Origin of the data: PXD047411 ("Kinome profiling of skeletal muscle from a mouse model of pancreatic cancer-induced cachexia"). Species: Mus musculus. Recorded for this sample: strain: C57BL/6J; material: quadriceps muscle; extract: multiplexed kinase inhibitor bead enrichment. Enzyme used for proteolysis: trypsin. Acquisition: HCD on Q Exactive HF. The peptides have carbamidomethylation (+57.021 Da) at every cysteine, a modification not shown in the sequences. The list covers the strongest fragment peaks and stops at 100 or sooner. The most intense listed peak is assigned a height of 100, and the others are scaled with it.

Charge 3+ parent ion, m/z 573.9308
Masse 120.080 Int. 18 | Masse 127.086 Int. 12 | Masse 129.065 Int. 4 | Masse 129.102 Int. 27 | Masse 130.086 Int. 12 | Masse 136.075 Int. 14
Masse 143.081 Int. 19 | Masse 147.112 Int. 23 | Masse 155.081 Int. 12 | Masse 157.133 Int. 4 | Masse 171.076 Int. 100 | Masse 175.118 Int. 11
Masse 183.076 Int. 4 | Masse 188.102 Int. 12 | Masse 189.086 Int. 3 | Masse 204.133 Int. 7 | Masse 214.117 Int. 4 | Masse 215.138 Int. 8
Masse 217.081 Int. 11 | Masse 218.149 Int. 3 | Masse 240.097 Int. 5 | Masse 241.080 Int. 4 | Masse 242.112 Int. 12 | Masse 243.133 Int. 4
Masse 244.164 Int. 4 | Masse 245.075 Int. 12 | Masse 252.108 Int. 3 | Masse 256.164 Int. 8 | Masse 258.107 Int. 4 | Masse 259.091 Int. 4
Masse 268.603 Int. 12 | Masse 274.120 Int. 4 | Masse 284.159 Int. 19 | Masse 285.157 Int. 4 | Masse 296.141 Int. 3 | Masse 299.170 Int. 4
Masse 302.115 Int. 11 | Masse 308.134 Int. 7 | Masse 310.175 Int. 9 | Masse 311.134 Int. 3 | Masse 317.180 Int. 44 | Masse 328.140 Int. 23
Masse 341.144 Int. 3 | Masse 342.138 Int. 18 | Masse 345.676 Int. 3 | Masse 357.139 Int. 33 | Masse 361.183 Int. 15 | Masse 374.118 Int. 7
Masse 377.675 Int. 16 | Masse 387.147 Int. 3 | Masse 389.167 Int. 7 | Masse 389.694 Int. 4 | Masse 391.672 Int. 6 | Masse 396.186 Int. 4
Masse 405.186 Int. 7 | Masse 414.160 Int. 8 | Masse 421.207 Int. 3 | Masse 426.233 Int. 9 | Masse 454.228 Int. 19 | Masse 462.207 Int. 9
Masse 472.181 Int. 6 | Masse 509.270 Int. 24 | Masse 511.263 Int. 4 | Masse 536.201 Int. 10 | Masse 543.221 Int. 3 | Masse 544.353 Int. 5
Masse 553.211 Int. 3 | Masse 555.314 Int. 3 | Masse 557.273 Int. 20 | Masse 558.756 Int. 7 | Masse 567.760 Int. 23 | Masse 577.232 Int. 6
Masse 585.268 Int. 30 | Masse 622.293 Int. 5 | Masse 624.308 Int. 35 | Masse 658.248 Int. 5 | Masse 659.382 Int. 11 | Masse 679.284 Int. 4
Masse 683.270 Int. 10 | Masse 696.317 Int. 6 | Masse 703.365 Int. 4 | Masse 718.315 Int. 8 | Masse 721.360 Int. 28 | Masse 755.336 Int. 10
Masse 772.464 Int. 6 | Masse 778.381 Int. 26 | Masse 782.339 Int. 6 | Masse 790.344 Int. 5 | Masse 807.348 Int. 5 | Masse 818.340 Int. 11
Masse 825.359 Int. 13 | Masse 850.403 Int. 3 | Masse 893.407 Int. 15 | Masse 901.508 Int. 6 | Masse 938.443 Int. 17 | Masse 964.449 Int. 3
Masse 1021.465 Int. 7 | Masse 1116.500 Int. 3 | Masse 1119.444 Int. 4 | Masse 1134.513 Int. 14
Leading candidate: NHHM[+15.9949]FVLEQEEYK
Match confidence: 99%
Chemical formula: C76H110N20O24S
Monoisotopic mass: 1718.7723 Da
Precursor error: -1.0 ppm
Explained intensity: 24%
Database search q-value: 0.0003
Precursor neutral mass: 1718.771 Da
Termini: one end was not made by the enzyme
Assignments: 129.10 y1-H2O+, 147.11 y1+, 567.76 b9-H2O++, 120.08 F immonium, 342.14 b5++, 938.44 y7+, 136.08 Y immonium, 1134.51 b9-H2O+, 825.36 y6+, 268.60 b4++, 130.09 y1-NH3+, 536.20 b4+, 683.27 b5+, 310.18 y2+, 389.17 b3+, 391.67 b6++, 696.32 y5+, 782.34 b6+, 807.35 y6-H2O+, 679.28 y5-NH3+, 252.11 b2+, 387.15 int(EQE), 421.21 y3-H2O+